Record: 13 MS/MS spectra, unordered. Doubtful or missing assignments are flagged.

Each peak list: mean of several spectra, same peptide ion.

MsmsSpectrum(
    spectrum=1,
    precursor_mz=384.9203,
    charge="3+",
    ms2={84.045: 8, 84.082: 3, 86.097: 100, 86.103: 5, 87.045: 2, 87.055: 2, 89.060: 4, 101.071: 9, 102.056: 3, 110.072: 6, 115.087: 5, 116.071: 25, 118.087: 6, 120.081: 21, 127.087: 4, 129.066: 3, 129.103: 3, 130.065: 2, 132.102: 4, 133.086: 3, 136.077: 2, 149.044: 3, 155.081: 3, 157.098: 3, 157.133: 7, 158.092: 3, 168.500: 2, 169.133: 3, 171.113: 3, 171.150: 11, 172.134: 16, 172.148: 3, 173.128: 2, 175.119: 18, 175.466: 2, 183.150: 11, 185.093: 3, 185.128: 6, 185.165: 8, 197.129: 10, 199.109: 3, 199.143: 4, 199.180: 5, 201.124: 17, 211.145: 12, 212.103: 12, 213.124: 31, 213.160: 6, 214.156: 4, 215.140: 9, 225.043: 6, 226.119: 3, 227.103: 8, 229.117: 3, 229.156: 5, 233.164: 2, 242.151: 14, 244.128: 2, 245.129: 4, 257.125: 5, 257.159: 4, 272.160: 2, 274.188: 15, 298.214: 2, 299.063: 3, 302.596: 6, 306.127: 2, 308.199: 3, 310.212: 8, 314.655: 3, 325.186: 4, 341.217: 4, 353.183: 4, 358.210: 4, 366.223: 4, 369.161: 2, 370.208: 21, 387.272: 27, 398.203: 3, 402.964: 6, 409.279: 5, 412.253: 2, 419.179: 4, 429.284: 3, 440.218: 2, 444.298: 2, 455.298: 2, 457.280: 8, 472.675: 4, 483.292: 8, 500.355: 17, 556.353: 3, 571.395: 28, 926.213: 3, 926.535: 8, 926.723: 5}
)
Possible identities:
  LQQLVALLVR [confident]
Molecular formula: C53H97N15O13 | Monoisotopic mass: 1151.7390 Da | Matched intensity: 40%
Explained peaks:
- 84.045: Imm-Q-NH3
- 86.097: Imm-L/I
- 101.071: Imm-Q
- 158.092: y1-NH3
- 175.119: y1
- 214.156: a2
- 242.151: b2
- 257.159: y2-NH3
- 274.188: y2
- 298.214: internal ALL
- 341.217: internal QLV
- 353.183: b3-NH3
- 370.208: b3
- 387.272: y3
- 412.253: internal QLVA
- 455.298: a4
- 483.292: b4
- 500.355: y4
- 571.395: y5

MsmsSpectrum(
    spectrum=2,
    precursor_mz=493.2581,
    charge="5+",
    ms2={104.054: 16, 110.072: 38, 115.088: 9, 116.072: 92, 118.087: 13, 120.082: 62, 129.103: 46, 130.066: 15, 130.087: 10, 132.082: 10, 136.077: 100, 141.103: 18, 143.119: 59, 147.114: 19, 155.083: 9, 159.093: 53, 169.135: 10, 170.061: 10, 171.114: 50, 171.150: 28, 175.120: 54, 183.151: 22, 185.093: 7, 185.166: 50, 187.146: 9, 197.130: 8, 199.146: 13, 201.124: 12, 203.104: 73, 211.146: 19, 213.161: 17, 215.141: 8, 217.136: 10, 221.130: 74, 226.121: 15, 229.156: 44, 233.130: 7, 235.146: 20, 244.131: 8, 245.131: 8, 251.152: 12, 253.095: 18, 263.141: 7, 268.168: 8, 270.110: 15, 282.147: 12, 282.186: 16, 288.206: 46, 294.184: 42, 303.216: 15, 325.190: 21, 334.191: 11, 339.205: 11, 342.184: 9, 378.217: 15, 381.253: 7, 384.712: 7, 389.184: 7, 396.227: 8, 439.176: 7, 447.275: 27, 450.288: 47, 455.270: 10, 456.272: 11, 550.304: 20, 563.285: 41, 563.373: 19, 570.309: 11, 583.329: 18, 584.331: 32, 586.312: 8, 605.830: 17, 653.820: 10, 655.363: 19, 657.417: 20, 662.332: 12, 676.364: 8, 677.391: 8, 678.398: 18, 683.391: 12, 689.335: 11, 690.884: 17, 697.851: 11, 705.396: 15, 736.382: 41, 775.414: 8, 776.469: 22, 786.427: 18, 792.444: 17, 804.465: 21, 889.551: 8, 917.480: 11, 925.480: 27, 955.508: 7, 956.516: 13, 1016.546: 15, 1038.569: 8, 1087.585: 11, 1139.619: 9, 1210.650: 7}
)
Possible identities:
  LWDHLEERFPLAYNDLFKR [probable]
Molecular formula: C116H168N30O30 | Monoisotopic mass: 2461.2543 Da | Matched intensity: 24%
Explained peaks:
- 110.072: Imm-H
- 120.082: Imm-F
- 136.077: Imm-Y
- 159.093: Imm-W
- 175.120: y1
- 217.136: y3-NH3^2
- 282.186: y4^2
- 303.216: y2
- 439.176: internal WDH
- 450.288: y3
- 563.373: y4
- 653.820: b10-NH3^2
- 662.332: b10^2
- 678.398: y5
- 775.414: y6-NH3
- 792.444: y6
- 955.508: y7
- 1139.619: y9

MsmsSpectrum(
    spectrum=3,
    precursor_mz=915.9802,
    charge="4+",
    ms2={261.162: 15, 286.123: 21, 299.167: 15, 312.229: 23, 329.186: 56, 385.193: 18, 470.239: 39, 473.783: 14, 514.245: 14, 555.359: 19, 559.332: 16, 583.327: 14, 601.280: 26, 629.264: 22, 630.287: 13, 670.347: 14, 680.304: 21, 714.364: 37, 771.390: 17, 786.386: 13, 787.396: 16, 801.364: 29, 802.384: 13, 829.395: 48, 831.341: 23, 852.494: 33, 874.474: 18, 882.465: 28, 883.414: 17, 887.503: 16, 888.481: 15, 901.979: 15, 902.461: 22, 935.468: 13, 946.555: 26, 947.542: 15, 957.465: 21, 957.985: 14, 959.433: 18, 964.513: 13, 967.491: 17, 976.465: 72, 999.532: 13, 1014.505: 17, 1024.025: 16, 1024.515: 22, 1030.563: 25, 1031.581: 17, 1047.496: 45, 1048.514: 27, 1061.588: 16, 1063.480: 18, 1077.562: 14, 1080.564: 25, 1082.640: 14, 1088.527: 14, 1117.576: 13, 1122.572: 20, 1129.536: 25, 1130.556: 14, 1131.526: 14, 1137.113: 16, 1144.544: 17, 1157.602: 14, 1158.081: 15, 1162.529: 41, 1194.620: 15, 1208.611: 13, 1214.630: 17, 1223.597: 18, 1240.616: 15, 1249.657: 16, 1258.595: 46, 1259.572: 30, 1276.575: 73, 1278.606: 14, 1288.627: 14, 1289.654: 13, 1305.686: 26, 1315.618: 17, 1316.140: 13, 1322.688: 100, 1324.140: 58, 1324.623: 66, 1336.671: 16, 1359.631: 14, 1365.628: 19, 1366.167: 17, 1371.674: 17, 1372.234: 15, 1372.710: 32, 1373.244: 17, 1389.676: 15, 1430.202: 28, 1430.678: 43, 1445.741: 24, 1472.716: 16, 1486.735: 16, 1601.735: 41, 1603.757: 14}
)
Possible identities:
  LVVATDTAFVPFEFKQGDKYVGFDVDLWAAIAK [possible]
Explained peaks:
- 312.229: b3
- 887.503: y8
- 888.481: b16-H2O^2
- 999.532: b10-H2O
- 1305.686: y12
- 1322.688: y23^2
- 1372.234: y24^2
- 1372.710: b13-H2O
- 1445.741: y25^2

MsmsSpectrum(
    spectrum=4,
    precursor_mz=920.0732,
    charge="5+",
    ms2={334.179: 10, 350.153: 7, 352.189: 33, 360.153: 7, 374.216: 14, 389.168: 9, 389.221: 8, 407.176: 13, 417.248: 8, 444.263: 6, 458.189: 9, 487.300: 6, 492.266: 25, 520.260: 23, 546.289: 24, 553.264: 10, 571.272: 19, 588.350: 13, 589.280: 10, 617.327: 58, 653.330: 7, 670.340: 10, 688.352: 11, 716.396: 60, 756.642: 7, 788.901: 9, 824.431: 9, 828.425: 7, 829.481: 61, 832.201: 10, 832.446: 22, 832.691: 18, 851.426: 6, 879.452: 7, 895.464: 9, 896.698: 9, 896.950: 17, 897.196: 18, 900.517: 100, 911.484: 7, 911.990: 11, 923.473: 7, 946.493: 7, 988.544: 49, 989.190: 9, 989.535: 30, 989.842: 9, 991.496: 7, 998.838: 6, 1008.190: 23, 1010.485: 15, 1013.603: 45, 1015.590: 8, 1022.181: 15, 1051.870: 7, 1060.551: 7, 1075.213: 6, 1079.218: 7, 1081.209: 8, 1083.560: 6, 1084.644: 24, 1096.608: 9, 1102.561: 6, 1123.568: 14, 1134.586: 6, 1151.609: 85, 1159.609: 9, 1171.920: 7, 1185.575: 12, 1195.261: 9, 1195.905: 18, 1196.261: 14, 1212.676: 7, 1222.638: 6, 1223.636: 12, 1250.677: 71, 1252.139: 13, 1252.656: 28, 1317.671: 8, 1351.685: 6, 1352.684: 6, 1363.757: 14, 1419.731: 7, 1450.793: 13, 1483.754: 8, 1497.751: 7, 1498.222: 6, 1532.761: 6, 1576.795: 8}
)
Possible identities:
  MFAGLPSLTHEQQQKAVERIQELMAQGMSSGQAIALVAEELR [probable]
Molecular formula: C197H327N57O63S3 | Monoisotopic mass: 4595.3298 Da | Matched intensity: 35%
Explained peaks:
- 350.153: b3
- 360.153: internal SSGQ
- 389.168: b4-H2O
- 389.221: internal FAGL
- 407.176: b4
- 417.248: y3
- 492.266: a5
- 520.260: b5
- 546.289: y4
- 716.396: y6
- 829.481: y7
- 900.517: y8
- 946.493: b25^3
- 989.190: b26^3
- 989.535: b26^3 13C
- 1008.190: b27^3
- 1013.603: y9
- 1051.870: b28^3
- 1084.644: y10
- 1102.561: y21^2
- 1195.261: b33^3

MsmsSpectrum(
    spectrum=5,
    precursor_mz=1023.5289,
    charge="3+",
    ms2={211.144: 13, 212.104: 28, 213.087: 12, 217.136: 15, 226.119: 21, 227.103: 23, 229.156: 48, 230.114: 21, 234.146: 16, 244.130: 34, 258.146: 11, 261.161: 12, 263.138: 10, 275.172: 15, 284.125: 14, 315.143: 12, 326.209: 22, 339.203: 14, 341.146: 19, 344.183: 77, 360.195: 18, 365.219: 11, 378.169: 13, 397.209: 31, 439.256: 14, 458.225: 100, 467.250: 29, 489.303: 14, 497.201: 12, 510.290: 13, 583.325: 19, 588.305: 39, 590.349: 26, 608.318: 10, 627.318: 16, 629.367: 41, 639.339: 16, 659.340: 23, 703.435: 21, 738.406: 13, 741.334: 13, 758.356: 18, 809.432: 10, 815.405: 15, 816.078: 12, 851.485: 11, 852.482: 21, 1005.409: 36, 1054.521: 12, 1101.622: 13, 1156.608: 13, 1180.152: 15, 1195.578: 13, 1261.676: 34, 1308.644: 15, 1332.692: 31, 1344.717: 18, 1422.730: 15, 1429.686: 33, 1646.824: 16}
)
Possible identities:
  LQDGNVMPQLGLGVWQASNEEVITTIQK [probable]
Molecular formula: C134H218N36O44S | Monoisotopic mass: 3067.5648 Da | Matched intensity: 21%
Explained peaks:
- 258.146: y2-NH3
- 275.172: y2
- 339.203: internal PQL
- 489.303: y4
- 590.349: y5
- 627.318: b6
- 703.435: y6
- 741.334: b7-NH3
- 758.356: b7
- 815.405: y14-NH3^2
- 1156.608: y10-H2O
- 1261.676: y11
- 1332.692: y12
- 1422.730: b14
- 1646.824: y14

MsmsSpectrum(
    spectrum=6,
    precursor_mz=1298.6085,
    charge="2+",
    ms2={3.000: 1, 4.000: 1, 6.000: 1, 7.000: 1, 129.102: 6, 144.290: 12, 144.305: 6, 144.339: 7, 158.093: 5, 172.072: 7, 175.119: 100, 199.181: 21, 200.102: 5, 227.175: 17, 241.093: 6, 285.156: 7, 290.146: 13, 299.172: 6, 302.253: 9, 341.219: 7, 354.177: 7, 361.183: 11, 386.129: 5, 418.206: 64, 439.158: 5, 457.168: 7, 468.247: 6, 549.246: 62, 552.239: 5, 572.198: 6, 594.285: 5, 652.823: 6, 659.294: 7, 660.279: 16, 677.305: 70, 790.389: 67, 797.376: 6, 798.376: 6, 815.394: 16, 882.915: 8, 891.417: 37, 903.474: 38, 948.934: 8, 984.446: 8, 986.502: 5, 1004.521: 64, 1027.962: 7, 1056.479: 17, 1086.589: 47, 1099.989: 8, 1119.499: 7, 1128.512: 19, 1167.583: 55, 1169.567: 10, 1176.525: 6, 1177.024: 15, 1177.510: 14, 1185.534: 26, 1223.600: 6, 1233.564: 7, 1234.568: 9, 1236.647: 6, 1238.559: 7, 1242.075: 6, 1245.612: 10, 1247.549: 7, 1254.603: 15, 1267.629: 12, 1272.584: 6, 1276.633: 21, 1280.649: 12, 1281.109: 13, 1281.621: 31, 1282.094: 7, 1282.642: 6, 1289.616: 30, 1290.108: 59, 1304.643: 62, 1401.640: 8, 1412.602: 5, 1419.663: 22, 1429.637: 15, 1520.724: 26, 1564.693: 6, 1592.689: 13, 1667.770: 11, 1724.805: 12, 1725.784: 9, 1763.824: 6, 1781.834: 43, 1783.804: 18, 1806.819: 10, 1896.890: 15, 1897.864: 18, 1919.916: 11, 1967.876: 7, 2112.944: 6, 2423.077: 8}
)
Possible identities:
  LLNGSGSADGGFTDHYTLLQMGADR [confident]
Molecular formula: C110H170N32O39S | Monoisotopic mass: 2595.2024 Da | Matched intensity: 75%
Explained peaks:
- 158.093: y1-NH3
- 172.072: internal NG
- 175.119: y1
- 199.181: a2
- 227.175: b2
- 285.156: internal LNG
- 290.146: y2
- 341.219: b3
- 361.183: y3
- 418.206: y4
- 468.247: b5-NH3
- 549.246: y5
- 659.294: y6-H2O
- 660.279: y6-NH3
- 677.305: y6
- 790.389: y7
- 797.376: b9-H2O
- 798.376: b9-H2O 13C
- 815.394: b9
- 882.915: y16-NH3^2
- 891.417: y16^2
- 903.474: y8
- 948.934: y17^2
- 984.446: y18^2
- 986.502: y9-H2O
- 1004.521: y9
- 1027.962: y19^2
- 1056.479: y20^2
- 1099.989: y21^2
- 1119.499: y22-H2O^2
- 1128.512: y22^2
- 1167.583: y10
- 1176.525: y23-H2O^2
- 1177.024: y23-NH3^2
- 1177.510: y23-NH3^2 13C
- 1185.534: y23^2
- 1233.564: y24-NH3^2
- 1242.075: y24^2
- 1289.616: parent-H2O^2
- 1290.108: parent-NH3^2
- 1304.643: y11
- 1401.640: a15
- 1412.602: b15-NH3
- 1419.663: y12
- 1429.637: b15
- 1520.724: y13
- 1564.693: a16
- 1592.689: b16
- 1667.770: y14
- 1724.805: y15
- 1725.784: y15 13C
- 1763.824: y16-H2O
- 1781.834: y16
- 1806.819: b18
- 1919.916: b19
- 1967.876: y18

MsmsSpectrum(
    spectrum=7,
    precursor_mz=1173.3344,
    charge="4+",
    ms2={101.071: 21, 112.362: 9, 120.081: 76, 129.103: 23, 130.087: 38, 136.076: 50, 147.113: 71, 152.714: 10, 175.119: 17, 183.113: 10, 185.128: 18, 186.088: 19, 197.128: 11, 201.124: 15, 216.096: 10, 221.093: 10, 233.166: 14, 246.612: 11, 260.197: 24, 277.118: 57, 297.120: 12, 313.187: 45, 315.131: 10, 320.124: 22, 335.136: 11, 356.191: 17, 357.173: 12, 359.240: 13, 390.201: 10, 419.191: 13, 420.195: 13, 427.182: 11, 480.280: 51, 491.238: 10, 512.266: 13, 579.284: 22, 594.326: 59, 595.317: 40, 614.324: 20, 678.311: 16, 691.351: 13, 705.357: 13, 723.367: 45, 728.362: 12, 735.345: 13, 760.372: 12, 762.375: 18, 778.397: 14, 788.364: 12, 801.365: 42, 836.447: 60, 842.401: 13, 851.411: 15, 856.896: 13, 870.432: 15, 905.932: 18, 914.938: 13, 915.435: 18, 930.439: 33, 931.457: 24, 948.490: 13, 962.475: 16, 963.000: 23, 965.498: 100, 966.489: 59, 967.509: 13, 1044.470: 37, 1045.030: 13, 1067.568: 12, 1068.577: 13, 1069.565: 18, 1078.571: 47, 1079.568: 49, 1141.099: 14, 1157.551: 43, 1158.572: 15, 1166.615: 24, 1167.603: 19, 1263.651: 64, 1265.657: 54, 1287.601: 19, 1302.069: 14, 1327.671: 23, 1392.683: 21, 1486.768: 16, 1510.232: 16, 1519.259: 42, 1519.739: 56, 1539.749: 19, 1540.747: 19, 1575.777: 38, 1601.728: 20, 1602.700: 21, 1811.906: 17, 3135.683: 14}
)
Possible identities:
  LRDTQNSDN[+0.9840]IESLDVAGLFVAIGHSPN[+0.9840]TAIFEGQLELENGYIK [likely]
  LRDTQNSDNIESLDVAGLFVAIGHSPN[+0.9840]TAIFEGQLELEN[+0.9840]GYIK [unlikely]
  LRDTQNSDNIESLDVAGLFVAIGHSPN[+0.9840]TAIFEGQ[+0.9840]LELENGYIK [unlikely]
Explained peaks (first sequence):
- 101.071: Imm-Q
- 120.081: Imm-F
- 129.103: y1-H2O
- 130.087: y1-NH3
- 136.076: Imm-Y
- 147.113: y1
- 183.113: internal SL-H2O
- 185.128: internal AI
- 186.088: internal GQ
- 201.124: internal SL
- 221.093: internal GY
- 260.197: y2
- 277.118: internal FE
- 297.120: internal EGQ-H2O
- 315.131: internal EGQ
- 335.136: internal NGY
- 357.173: internal LEN
- 390.201: internal IFE
- 480.280: y4
- 594.326: y5
- 595.317: y10-NH3^2
- 614.324: b5
- 705.357: y6-H2O
- 723.367: y6
- 728.362: b6
- 735.345: b13-H2O^2
- 836.447: y7
- 842.401: b15-H2O^2
- 851.411: b15^2
- 915.435: b17^2
- 930.439: b8
- 931.457: b8 13C
- 948.490: y8-NH3
- 963.000: b18-H2O^2
- 965.498: y8
- 966.489: y8 13C
- 1068.577: y30^3
- 1078.571: y9
- 1079.568: y9 13C
- 1158.572: b10
- 1263.651: y11
- 1287.601: b11
- 1327.671: b25^2
- 1392.683: y12
- 1486.768: y28-NH3^2
- 1519.739: b29^2
- 1539.749: y13
- 1540.747: y13 13C
- 1602.700: b14
- 1811.906: b17-H2O

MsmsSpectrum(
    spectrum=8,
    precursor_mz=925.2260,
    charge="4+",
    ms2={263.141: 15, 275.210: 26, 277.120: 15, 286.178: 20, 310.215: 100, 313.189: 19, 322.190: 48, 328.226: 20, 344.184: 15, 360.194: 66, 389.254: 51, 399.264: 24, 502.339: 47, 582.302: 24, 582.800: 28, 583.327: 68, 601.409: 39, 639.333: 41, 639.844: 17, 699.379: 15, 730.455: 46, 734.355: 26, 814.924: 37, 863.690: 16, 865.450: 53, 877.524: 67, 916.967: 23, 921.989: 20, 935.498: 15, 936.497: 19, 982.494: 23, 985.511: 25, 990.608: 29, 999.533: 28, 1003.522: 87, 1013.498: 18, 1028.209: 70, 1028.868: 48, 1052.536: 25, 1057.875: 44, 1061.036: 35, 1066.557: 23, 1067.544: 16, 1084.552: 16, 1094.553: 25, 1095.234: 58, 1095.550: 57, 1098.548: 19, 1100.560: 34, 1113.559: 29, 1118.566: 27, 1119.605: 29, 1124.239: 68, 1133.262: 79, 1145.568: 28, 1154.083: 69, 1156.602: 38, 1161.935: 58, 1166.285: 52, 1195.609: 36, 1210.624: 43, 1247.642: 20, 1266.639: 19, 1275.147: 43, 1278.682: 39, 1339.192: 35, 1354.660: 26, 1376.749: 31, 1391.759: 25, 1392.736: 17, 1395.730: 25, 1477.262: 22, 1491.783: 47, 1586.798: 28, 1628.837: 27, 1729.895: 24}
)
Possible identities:
  LTLAQSMYLKEIWDYLTHDEQELFEVINKK [confident]
Molecular formula: C170H261N39O51S | Monoisotopic mass: 3696.8749 Da | Matched intensity: 61%
Explained peaks:
- 275.210: y2
- 277.120: internal FE
- 286.178: internal TLA
- 310.215: b3-H2O
- 313.189: internal LAQ
- 328.226: b3
- 389.254: y3
- 399.264: b4
- 502.339: y4
- 601.409: y5
- 639.844: b11^2
- 730.455: y6
- 814.924: y13^2
- 865.450: y14^2
- 877.524: y7
- 921.989: y15^2
- 990.608: y8
- 1003.522: y16^2
- 1028.868: y24^3
- 1052.536: y17-NH3^2
- 1057.875: y25^3
- 1061.036: y17^2
- 1095.550: b18-NH3^2
- 1100.560: y26^3
- 1124.239: y27^3
- 1145.568: y18-NH3^2
- 1154.083: y18^2
- 1161.935: y28^3
- 1195.609: y29^3
- 1210.624: y19^2
- 1266.639: y20-NH3^2
- 1275.147: y20^2
- 1278.682: b11
- 1339.192: y21^2
- 1354.660: b22^2
- 1376.749: y11
- 1391.759: b12
- 1395.730: y22^2
- 1477.262: y23^2
- 1491.783: y12
- 1628.837: y13
- 1729.895: y14

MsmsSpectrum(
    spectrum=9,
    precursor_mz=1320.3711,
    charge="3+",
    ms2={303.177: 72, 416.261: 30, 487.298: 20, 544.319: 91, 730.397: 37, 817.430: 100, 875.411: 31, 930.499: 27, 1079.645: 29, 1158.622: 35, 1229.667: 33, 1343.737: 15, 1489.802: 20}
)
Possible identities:
  LLLQVNELGVPTATEFLDMVTGQFIADLISWGAIGAR [probable]
Molecular formula: C181H288N44O53S | Monoisotopic mass: 3958.0914 Da | Matched intensity: 86%
Explained peaks:
- 303.177: y3
- 416.261: y4
- 487.298: y5
- 544.319: y6
- 730.397: y7
- 817.430: y8
- 1079.645: b10
- 1158.622: y11
- 1229.667: y12
- 1489.802: y14

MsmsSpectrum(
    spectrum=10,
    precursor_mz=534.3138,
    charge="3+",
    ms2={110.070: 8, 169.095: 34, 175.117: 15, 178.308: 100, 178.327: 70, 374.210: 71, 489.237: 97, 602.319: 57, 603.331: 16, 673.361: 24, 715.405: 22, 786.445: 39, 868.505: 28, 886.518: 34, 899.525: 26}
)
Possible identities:
  LSLKETLTLLDGAAR [probable]
Molecular formula: C70H125N19O23 | Monoisotopic mass: 1599.9196 Da | Matched intensity: 53%
Explained peaks:
- 175.117: y1
- 374.210: y4
- 489.237: y5
- 602.319: y6
- 603.331: y6 13C
- 715.405: y7
- 868.505: b8-H2O
- 886.518: b8

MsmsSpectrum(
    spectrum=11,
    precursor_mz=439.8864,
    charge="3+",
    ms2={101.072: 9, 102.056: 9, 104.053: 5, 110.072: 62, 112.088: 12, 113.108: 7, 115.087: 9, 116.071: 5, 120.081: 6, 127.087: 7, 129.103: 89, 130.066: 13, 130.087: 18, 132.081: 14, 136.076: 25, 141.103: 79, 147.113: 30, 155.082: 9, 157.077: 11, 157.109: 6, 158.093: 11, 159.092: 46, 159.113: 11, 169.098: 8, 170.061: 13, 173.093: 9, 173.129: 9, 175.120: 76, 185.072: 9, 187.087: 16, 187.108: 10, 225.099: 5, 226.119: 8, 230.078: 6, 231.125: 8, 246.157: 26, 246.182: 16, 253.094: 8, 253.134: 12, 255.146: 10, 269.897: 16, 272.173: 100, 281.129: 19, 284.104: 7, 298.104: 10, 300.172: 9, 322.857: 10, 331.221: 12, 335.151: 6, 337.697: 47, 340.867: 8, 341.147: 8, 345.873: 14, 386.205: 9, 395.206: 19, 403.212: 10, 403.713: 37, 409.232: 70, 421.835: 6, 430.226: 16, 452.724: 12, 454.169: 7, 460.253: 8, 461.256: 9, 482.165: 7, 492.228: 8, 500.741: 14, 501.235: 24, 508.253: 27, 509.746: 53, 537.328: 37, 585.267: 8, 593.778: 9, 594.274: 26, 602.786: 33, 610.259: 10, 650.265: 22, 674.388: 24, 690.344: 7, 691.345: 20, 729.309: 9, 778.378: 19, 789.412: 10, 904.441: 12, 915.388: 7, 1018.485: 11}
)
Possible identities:
  LWNDDHKHPR [confident]
Molecular formula: C58H84N20O16 | Monoisotopic mass: 1316.6374 Da | Matched intensity: 46%
Explained peaks:
- 110.072: Imm-H
- 112.088: Imm-R-NH3
- 157.109: y1-H2O
- 158.093: y1-NH3
- 159.092: Imm-W
- 175.120: y1
- 225.099: internal DH-CO
- 230.078: internal ND
- 253.094: internal DH
- 255.146: y2-NH3
- 272.173: y2
- 300.172: b2
- 337.697: y5^2
- 409.232: y3
- 452.724: y7^2
- 482.165: internal NDDH
- 500.741: y8-H2O^2
- 501.235: y8-NH3^2
- 509.746: y8^2
- 537.328: y4
- 593.778: y9-H2O^2
- 594.274: y9-NH3^2
- 602.786: y9^2
- 674.388: y5
- 789.412: y6
- 904.441: y7
- 1018.485: y8

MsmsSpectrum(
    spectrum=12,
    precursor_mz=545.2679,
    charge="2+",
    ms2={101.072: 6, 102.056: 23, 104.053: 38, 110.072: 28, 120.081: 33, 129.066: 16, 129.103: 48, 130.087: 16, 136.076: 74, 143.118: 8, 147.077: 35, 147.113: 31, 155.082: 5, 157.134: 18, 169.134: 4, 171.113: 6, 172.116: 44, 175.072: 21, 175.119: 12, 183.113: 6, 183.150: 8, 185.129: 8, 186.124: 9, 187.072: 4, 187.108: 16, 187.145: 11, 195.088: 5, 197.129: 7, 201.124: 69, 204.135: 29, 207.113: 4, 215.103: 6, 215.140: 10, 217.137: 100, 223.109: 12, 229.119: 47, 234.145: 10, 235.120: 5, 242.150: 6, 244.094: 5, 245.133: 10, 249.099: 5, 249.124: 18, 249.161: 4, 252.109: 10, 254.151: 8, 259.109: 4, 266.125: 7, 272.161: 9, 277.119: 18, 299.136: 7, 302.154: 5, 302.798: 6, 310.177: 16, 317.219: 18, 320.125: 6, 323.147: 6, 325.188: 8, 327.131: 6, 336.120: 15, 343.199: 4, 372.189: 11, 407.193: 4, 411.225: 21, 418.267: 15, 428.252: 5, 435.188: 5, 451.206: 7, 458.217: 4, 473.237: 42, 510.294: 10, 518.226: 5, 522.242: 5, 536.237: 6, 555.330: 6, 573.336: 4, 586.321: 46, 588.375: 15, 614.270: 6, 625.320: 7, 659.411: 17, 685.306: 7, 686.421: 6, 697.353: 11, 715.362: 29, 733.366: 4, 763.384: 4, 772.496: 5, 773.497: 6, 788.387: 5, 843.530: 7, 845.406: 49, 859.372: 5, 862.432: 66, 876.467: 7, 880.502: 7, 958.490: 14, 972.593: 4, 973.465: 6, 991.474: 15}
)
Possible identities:
  MLGYDVTYK [confident]
Molecular formula: C50H76N10O15S | Monoisotopic mass: 1088.5212 Da | Matched intensity: 30%
Explained peaks:
- 104.053: Imm-M
- 129.103: y1-H2O
- 130.087: y1-NH3
- 136.076: Imm-Y
- 147.113: y1
- 217.137: a2
- 245.133: b2
- 302.154: b3
- 310.177: y2
- 336.120: internal GYD
- 411.225: y3
- 435.188: internal GYDV
- 510.294: y4
- 625.320: y5
- 788.387: y6
- 845.406: y7
- 958.490: y8

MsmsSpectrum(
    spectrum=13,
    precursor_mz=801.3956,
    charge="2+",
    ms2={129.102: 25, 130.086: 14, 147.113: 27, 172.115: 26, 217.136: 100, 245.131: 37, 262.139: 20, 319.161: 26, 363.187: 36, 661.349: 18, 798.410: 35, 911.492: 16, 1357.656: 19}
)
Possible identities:
  MLEDTTIHNAITDK [confident]
Molecular formula: C67H112N18O25S | Monoisotopic mass: 1600.7767 Da | Matched intensity: 87%
Explained peaks:
- 129.102: y1-H2O
- 130.086: y1-NH3
- 147.113: y1
- 217.136: a2
- 245.131: b2
- 262.139: y2
- 363.187: y3
- 661.349: y6
- 798.410: y7
- 911.492: y8
- 1357.656: y12

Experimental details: The sample originates from Escherichia coli. Ion dissociation was performed by HCD.